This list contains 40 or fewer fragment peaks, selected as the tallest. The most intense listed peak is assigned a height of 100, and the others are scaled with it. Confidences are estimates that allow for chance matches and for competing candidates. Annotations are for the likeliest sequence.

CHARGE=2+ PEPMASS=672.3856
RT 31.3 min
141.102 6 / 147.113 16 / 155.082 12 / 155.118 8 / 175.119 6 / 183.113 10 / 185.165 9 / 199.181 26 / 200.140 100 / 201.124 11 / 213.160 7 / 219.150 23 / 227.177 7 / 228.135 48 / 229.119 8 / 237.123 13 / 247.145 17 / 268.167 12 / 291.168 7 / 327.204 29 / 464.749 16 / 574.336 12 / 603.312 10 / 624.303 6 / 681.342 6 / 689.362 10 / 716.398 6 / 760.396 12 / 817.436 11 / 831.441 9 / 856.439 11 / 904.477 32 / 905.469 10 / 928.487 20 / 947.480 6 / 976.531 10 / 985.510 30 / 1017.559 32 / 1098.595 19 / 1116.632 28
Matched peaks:
ion	m/z
y1+	147.11
int. LS-H2O	183.11
int. IV-CO	185.17
a2+	200.14
int. LS	201.12
int. IV	213.16
b2+	228.14
int. DI	229.12
b3+	327.20
y5+	603.31
y6+	716.40
y8+	904.48
y9+	1017.56
y10+	1116.63
Best match: NIVLSTLNNDIK
Estimated confidence: almost certain, 99%
Chemical formula: C58H102N16O20
Theoretical neutral mass: 1342.7456 Da
Explained intensity: 51%
Backbone bonds with an ion: 6 of 11
Order not shown by the fragments: N1-I2, S5-T6, N8-I11

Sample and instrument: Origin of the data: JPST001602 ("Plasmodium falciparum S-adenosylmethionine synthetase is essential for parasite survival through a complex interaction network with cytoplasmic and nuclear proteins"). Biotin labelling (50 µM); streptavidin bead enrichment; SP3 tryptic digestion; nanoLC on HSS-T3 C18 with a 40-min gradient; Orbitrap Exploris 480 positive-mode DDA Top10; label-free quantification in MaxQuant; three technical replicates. Protease for the digest: trypsin. For these spectra the fragmentation method was HCD.